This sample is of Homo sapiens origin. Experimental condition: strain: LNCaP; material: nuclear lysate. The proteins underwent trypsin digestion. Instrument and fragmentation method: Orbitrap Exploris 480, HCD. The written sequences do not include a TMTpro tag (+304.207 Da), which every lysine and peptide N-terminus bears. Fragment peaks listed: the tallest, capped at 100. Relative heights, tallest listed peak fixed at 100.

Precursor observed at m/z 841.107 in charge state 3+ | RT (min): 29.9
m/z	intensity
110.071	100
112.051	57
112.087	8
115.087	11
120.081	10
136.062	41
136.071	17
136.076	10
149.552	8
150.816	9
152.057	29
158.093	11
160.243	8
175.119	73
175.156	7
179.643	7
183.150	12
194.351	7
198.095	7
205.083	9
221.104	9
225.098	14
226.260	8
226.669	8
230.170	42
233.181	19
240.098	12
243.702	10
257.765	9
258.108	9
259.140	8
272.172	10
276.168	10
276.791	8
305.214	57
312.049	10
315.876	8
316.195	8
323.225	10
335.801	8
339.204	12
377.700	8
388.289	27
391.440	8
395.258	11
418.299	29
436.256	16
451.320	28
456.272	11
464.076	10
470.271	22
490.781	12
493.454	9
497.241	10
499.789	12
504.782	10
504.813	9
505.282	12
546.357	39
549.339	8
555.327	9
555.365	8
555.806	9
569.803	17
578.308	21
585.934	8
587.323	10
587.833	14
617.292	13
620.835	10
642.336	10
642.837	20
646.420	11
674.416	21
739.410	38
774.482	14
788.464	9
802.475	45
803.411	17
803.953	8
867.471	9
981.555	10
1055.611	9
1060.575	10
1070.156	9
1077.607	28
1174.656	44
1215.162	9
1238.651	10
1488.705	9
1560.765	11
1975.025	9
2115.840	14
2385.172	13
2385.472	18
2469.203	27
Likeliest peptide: LQQQHSEQPPLQPSPVM(+15.99)TR
Match confidence: 99%
Modified residues: oxidation on M17; Chemical formula: C102[13C]7H178N30[15N]2O34S; Intensity explained: 44%; Cleavages seen: 10 of 18; Taxon: Homo sapiens; Observed mass: 2520.299 Da
Ion assignments: y1 175.119; y2 276.168; y7 803.411; y11 1238.651; b1 418.299; b2 546.357; b3 674.416; b4 802.475; b5++ 470.271; b7++ 578.308; b8++ 642.336; y1-NH3 158.093; y2-NH3 259.140; y5-CH4SO 555.327; y7-CH4SO 739.410; y8-CH4SO 867.471; y10-CH4SO 1077.607; y11-CH4SO 1174.656; b6-H2O++ 504.782; a3 646.420; a4 774.482; internal PLQ 339.204; internal QPPL 436.256; immonium H 110.071; immonium R-NH3 112.087; cleaved tag 305.214; b6-H2O++ isotope 505.282